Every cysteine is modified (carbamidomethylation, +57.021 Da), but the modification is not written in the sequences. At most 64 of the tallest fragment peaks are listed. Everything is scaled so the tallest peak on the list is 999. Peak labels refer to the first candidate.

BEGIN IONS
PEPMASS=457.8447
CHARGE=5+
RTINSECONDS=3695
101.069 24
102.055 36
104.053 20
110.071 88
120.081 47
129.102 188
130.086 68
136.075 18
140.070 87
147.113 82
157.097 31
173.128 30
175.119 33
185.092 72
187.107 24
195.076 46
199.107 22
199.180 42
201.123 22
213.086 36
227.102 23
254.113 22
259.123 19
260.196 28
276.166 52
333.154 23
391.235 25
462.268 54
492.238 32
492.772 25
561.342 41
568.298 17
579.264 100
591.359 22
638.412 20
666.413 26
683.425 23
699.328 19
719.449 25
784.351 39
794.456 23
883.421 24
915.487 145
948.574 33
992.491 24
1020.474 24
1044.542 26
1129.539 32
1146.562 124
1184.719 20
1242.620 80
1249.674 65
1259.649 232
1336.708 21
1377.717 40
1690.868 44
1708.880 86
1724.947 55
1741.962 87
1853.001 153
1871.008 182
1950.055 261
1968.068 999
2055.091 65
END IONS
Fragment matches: y(1) at 147.113; y(2) at 260.196; y(3) at 391.235; y(5) at 591.359; y(6) at 719.449; y(8) at 948.574; y(10) at 1184.719; y(15) at 1741.962; y(16) at 1871.008; y(17) at 1968.068; y(18) at 2055.091; y(1)-18 at 129.102; y(1)-17 at 130.086; y(15)-17 at 1724.947; y(16)-18 at 1853.001; y(17)-18 at 1950.055; b(2)-18 at 213.086; a(1) at 102.055; int. SP-28 at 157.097; int. TV-28 at 173.128; int. SP at 185.092; int. PE-28 at 199.107; int. TV at 201.123; int. PE at 227.102; imm(M) at 104.053; imm(H) at 110.071
Assignment: ETSPEQRGSEVHTKKTVMIK
Match confidence: 99%
Chemical formula: C96H165N29O33S; Matched intensity: 59%; Bond coverage: 11 of 19; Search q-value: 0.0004; Species: Mus musculus; Measured neutral mass: 2284.187 Da

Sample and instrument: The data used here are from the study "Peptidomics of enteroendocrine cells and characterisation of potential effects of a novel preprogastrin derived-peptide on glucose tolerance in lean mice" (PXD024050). The sample is from Mus musculus. Protease digestion: not performed. The experiment used Q Exactive as its mass spectrometer.